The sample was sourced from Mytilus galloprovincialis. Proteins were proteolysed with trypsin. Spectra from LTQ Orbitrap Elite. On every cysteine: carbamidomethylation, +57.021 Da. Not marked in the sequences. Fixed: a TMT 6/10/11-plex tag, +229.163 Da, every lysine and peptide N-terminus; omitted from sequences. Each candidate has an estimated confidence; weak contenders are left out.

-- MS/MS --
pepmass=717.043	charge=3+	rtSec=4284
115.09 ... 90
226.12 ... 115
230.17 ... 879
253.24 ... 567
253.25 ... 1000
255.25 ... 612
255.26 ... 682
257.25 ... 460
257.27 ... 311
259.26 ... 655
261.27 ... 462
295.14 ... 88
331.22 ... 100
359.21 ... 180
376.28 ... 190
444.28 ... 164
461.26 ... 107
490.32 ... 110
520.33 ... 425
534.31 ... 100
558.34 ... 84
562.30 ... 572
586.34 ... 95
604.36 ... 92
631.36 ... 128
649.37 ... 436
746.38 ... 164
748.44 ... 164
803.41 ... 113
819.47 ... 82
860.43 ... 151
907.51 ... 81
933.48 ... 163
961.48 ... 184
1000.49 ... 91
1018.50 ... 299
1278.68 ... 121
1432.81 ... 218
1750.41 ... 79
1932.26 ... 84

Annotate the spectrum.
230.17 is intact tag | 376.28 is y1 | 461.26 is b3 | 520.33 is y3 | 534.31 is a4 | 562.30 is b4 | 631.36 is y4-H2O | 649.37 is y4 | 746.38 is b6 | 748.44 is y5 | 803.41 is b7 | 819.47 is y6 | 860.43 is b8 | 933.48 is a9 | 961.48 is b9 | 1000.49 is b10-H2O | 1018.50 is b10

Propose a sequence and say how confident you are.
1) SGSTPSGGTGPQSAVEGSK (confidence 0.99)

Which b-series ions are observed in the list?
b3, b4, b6, b7, b8, b9 and b10.

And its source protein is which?
Uncharacterized protein (MGAL_10B013252, A0A8B6GPB5), residues 185 to 203.